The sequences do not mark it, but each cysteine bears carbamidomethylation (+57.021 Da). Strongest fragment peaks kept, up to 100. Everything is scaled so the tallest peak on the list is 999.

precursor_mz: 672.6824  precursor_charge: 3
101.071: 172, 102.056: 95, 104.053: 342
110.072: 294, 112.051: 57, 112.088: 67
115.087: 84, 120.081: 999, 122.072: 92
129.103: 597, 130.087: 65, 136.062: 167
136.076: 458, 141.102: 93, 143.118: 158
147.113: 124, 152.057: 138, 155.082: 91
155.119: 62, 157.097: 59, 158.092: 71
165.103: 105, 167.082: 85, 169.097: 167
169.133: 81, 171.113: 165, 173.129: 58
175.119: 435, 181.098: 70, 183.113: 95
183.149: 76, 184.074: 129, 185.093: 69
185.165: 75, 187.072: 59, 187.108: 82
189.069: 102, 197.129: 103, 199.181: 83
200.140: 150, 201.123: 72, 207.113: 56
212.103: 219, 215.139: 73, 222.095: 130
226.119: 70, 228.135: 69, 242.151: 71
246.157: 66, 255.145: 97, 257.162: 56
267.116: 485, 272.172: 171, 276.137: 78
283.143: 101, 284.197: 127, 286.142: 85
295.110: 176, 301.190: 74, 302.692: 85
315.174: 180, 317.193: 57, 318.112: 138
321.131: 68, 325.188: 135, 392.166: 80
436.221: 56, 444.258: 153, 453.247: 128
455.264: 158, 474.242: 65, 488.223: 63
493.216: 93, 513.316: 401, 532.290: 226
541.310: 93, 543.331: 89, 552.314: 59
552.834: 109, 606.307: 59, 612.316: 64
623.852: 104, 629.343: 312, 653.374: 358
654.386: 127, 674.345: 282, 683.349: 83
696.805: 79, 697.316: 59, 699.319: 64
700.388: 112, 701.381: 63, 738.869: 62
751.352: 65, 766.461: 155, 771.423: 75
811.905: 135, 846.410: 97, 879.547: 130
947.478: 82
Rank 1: MGEVAPNLQVILGT[+79.9663]PVAAR
Certainty: confident
Alternative assignments: n/a
Mods: phosphorylation on T14; Bonds covered: 9 of 18; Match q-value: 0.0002; Measured neutral mass: 2015.025 Da; Order not fixed by the main ion series: M1-G2, V4-A5, P6-N7, L8-L12, G13-T14, P15-V16
Peak identities: y1 (175.12); y5 (513.32); y7-H3PO4 (653.37); imm. M (104.05); imm. Q (101.07); y8-H3PO4 (766.46); b3 (318.11); y9-H3PO4 (879.55); b2 (189.07); imm. E (102.06); y1-NH3 (158.09); imm. R-NH3 (112.09); y2 (246.16); y7 (751.35); b7 (699.32); b5 (488.22); y3 (317.19); y5 2+ (257.16)

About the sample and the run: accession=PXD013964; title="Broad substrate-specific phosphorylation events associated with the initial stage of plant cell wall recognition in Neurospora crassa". The origin of the sample is Neurospora crassa. Conditions of this sample: strain: FGSC 2489; genotype: wild type; medium: Vogel's salts, pre-grown on 2% sucrose; treatment: D-xylose; dose: 2 mM; time: 2 minute; extract: IMAC phosphopeptide enrichment. The digestion used trypsin. Spectrometer: Q Exactive.